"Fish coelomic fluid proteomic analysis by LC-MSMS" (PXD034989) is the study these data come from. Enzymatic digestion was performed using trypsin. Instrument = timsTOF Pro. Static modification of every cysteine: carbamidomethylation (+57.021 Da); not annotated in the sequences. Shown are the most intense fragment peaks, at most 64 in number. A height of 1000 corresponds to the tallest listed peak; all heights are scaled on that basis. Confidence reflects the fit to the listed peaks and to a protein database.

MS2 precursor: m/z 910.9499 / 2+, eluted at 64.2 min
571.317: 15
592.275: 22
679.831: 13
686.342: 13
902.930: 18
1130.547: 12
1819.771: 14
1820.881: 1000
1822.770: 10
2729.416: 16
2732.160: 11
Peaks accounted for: 592.275: y5, 571.317: b5, 686.342: b6 +D, 1130.547: b10, 679.831: b12²⁺ +VE, 1820.881: parent
Best match: RVSIDDELMAVEVCGK
Confidence in the match: highly likely
Runners-up: none
PTMs: only the fixed ones
Chemical formula: C75H129N21O27S2
Mass error: +2.4 ppm
Matched intensity: 94%
Bond coverage: 5 of 15
Precursor neutral mass: 1819.885 Da
Residues whose order the peaks leave open: R1-D5, E7-A10, V13-K16